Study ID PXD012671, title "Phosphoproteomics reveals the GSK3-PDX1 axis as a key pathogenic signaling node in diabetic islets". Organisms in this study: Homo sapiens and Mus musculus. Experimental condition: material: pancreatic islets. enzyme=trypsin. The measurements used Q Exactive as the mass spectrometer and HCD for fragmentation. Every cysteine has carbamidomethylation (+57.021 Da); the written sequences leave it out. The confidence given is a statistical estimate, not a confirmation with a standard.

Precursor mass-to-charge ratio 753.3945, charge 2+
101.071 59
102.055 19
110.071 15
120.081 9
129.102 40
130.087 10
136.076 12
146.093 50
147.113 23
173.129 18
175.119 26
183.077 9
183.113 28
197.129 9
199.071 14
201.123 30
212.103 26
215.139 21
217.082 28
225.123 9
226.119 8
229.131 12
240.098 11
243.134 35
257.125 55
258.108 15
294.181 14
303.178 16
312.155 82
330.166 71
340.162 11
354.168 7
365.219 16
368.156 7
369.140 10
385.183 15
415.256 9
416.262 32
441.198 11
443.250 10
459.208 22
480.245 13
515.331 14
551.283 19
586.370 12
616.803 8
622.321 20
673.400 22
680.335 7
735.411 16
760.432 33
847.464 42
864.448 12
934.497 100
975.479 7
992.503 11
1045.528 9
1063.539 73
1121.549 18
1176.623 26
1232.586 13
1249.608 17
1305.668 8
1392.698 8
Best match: ISELESSSSAVLQR
Confidence in the match: confident
Not ruled out: -
Monoisotopic mass: 1504.7733 Da; Neutral mass: 1504.774 Da; Order not shown by the fragments: none
Annotated peaks: y1 at 175.119 | y2 at 303.178 | y3 at 416.262 | y4 at 515.331 | y5 at 586.370 | y6 at 673.400 | y7 at 760.432 | y8 at 847.464 | y9 at 934.497 | y10 at 1063.539 | y11 at 1176.623 | y12 at 1305.668 | y13 at 1392.698 | b2 at 201.123 | b3 at 330.166 | b4 at 443.250 | y10-H2O at 1045.528 | b2-H2O at 183.113 | b3-H2O at 312.155 | a2 at 173.129 | a4 at 415.256 | SE-H2O internal at 199.071 | EL-CO internal at 215.139 | SE internal at 217.082 | EL-H2O internal at 225.123 | EL internal at 243.134 | SELE internal at 459.208 | Q immonium at 101.071 | E immonium at 102.055